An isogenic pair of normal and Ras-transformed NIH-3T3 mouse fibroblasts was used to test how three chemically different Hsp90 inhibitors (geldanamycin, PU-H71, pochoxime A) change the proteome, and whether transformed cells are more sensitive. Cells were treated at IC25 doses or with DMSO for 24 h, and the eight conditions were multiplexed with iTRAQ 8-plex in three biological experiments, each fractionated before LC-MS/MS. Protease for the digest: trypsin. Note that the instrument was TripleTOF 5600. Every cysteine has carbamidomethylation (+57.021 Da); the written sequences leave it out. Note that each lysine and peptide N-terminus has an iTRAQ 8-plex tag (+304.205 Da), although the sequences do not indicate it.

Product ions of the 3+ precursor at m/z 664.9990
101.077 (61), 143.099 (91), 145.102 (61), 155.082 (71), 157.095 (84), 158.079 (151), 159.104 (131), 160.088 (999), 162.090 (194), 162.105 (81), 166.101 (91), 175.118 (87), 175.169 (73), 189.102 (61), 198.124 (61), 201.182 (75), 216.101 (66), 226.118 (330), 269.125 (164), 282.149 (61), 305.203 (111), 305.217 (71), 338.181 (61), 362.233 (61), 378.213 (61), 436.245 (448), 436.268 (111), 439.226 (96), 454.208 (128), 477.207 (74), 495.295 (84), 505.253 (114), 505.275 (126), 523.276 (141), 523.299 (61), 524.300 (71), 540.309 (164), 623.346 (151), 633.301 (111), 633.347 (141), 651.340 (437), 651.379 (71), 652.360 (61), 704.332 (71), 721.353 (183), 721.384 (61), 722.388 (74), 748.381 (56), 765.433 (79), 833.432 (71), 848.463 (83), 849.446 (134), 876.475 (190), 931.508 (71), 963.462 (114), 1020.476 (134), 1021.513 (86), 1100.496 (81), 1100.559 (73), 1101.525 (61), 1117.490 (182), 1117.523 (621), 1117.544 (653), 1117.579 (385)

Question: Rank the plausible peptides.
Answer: MSQPQPGNQGPQTYR (99%)

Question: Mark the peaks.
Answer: 175.118 y1 | 338.181 y2 | 436.245 b1 | 439.226 y3 | 495.295 a2 | 505.275 b2-H2O | 523.276 b2 | 623.346 a3 | 651.340 b3 | 704.332 y6-NH3 | 721.353 y6 | 748.381 b4 | 963.462 y8 | 1020.476 y9 | 1100.496 y10-NH3 | 1117.544 y10

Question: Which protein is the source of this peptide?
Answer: RING-type E3 ubiquitin-protein ligase PPIL2 (Ppil2, Q9D787), residues 464 to 478.

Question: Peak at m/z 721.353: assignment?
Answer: Peak m/z 721.353 -> y6: the last 6 residues (GPQTYR), charge 1+.

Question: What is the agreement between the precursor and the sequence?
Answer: With a calculated m/z of 665.0003, the error comes to -1.9 ppm.

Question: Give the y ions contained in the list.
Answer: y1, y2, y3, y6, y8, y9 and y10.